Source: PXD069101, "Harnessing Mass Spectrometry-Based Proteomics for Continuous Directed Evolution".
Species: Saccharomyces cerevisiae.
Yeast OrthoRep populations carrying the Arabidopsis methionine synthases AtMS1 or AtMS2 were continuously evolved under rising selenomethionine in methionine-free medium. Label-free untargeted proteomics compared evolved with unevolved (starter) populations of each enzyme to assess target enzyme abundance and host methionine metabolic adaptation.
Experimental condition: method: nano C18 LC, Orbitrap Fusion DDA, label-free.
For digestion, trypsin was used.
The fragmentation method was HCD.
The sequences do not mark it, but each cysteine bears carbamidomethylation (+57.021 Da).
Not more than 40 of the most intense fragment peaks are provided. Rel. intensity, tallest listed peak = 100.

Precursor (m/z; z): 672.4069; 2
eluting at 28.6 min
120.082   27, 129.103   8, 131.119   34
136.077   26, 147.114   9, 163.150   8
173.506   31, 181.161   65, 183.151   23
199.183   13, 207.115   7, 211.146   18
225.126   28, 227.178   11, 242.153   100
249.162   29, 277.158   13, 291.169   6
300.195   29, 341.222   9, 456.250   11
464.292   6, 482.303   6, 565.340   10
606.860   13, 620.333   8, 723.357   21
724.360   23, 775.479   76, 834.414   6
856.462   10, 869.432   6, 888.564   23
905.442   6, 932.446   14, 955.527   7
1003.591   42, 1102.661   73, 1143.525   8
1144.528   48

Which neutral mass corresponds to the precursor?
The m/z less the proton mass (1.00728), all multiplied by 2, is 1342.799 Da.

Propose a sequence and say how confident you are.
* LQVDLPLGTIFK 99%

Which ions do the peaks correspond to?
imm F (120.082) | y1-H2O (129.103) | y1 (147.114) | LP-CO internal (183.151) | LP internal (211.146) | b2-NH3 (225.126) | b2 (242.153) | y2-NH3 (277.158) | b3 (341.222) | b4 (456.250) | PLGTI internal (482.303) | y5 (565.340) | y11-H2O 2+ (606.860) | y7 (775.479) | y8 (888.564) | y9 (1003.591) | y10 (1102.661)

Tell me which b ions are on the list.
b2, b3 and b4.

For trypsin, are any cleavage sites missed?
No, none.

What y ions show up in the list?
y1, y5, y7, y8, y9 and y10.